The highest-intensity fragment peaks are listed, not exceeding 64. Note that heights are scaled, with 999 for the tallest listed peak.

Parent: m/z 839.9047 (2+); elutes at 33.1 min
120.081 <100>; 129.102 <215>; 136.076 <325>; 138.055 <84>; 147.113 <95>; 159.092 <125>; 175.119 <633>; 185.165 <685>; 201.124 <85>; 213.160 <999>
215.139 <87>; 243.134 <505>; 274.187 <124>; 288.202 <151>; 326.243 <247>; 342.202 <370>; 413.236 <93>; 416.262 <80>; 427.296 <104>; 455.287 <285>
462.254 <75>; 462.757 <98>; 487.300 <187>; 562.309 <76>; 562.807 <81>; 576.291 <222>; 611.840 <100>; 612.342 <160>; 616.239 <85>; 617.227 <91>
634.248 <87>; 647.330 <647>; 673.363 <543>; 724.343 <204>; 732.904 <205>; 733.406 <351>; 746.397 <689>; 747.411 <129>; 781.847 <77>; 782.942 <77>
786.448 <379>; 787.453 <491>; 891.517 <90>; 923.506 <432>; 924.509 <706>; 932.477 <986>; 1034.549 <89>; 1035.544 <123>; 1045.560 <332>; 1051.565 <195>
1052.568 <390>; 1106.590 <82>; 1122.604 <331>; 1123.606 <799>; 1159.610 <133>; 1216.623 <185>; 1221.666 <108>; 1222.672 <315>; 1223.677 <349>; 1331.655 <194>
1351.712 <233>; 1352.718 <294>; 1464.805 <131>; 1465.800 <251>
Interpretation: LSM[Oxidation]DGNLWVAC[Carbamidomethyl]AAVR - 0.99
Modifications: oxidation on M3 and carbamidomethylation on C11
Chemical formula: C71H115N21O22S2
Theoretical neutral mass: 1677.7967 Da
Error: -1.1 ppm
Matched intensity: 27%
Source protein: Strictosidine synthase conserved region domain-containing protein (M513_07435, A0A085NCC8)
Location: 326-340
Precursor neutral mass: 1677.795 Da
Residues whose order the peaks leave open: L1-S2
Identified fragments:
m/z 159.092: immonium W
m/z 175.119: y1
m/z 201.124: b2
m/z 274.187: y2
m/z 416.262: y4
m/z 576.291: y5
m/z 616.239: b6-H2O
m/z 617.227: b6-NH3
m/z 634.248: b6
m/z 647.330: y6
m/z 746.397: y7
m/z 932.477: y8
m/z 1045.560: y9
m/z 1159.610: y10
m/z 1216.623: y11
m/z 1331.655: y12
Probable co-eluting peptide: LVLEVAQHLGENVVR (2+, m/z 838.48): b2 213.160, b3 326.243, b4 455.287, y4 487.300, y6 673.363, y7 786.448, y8 923.506, y9 1051.565, y10 1122.604, y11 1221.666

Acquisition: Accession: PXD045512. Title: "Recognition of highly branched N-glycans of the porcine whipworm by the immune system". The sample analysed here came from Trichuris suis. Digestion protease: trypsin. Data were collected on Q Exactive.